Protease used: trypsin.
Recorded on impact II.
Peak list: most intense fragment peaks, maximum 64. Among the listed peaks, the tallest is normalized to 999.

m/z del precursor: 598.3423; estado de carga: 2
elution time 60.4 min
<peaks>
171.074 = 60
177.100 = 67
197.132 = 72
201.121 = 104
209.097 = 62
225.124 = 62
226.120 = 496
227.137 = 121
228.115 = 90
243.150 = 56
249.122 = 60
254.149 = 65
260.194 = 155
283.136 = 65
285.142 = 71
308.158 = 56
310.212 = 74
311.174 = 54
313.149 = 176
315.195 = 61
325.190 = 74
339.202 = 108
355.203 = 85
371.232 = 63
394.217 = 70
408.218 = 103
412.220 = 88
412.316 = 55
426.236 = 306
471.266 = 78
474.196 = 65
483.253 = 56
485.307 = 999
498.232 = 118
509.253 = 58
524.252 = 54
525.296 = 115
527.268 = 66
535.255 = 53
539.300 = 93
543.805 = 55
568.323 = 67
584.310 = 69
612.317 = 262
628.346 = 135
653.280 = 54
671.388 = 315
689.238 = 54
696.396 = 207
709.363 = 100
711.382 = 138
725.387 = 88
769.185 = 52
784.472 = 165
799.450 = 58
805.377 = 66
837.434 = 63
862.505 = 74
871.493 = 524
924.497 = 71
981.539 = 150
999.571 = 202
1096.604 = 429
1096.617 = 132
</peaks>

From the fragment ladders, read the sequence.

The precursor ion at m/z 598.3423 carries charge 2+, so its neutral mass is 1194.670 Da.

y ladder from the C-terminus, baseline water + proton = 19.018:
y2 260.194: +241.176 = possibly K + L/I (order not shown)
y4 485.307: +225.113 = possibly P + Q (order not shown)
y5 671.388: +186.081 = W
y6 784.472: +113.084 = L/I
y7 871.493: +87.021 = S
y8 999.571: +128.078 = Q
y9 1096.617: +97.046 = P
Between the last y ion and the whole peptide (MH+): 99.06 = V

b-ion series, N-terminus onward, starting at 1.007 (a proton):
b2 197.132: +196.125 = possibly P + V (order not shown)
b3 325.190: +128.058 = Q
b4 412.220: +87.030 = S
b5 525.296: +113.076 = L/I
b6 711.382: +186.086 = W

The steps fix VPQSLW[225.113][241.176], where a mass stands for residues that they leave open. I and L are not distinguished.

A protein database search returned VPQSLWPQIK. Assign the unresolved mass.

PQ weighs 225.111, for the gap of 225.113.
IK weighs 241.179, for the gap of 241.176.
The whole peptide comes to 1194.676 Da, against 1194.670 measured.

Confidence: 0.99
Annotation: 485.307 [y4], 871.493 [y7], 671.388 [y5], 426.236 [int(PQSL)], 612.317 [int(PQSLW)], 999.571 [y8], 313.149 [int(PQS)], 784.472 [y6], 260.194 [y2], 981.539 [y8-H2O], 711.382 [b6], 1096.617 [y9], 525.296 [b5], 339.202 [int(PQI)], 709.363 [int(PQSLWP)], 412.220 [b4], 325.190 [b3], 197.132 [b2], 371.232 [y3-NH3], 308.158 [b3-NH3]